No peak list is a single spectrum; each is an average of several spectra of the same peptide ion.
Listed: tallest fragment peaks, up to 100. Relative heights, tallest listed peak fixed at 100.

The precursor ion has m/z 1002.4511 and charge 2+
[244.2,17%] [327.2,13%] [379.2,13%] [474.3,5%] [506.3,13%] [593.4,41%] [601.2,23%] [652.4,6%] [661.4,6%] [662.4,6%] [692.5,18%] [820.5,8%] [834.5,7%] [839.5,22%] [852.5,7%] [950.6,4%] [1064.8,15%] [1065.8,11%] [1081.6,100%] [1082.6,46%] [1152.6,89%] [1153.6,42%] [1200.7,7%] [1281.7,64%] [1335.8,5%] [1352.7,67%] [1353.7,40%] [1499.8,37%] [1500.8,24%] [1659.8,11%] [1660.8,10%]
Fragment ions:
y4: 506.3
y5 +S: 593.4
y6 +V: 692.5
y7 +F: 839.5
y10 +GGQ: 1081.6
y11 +A: 1152.6
y12 +E: 1281.7
y13 +A: 1352.7
y14 +F: 1499.8
y15 +C(+57.02): 1659.8
b3 +SGV: 244.2
b6 +TC(+57.02)F: 652.4
b8 +AE: 852.5
y13-NH3: 1335.8
b4-H2O: 327.2
b8-H2O: 834.5
y10 13C: 1082.6
y11 13C: 1153.6
y13 13C: 1353.7
y14 13C: 1500.8
y15 13C: 1660.8
Candidate peptides: {"SGVTC(+57.02)FAEAGGQFVSEMAR": 0.99}
Formula: C84H130N24O29S2
Theoretical neutral mass: 2002.8877 Da
Intensity explained: 87%
Backbone bonds with an ion: 11 of 18

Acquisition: The sample was taken from Zea mays. Fragmentation mode: HCD. MS2 resolution: low (0.5 m/z tolerance).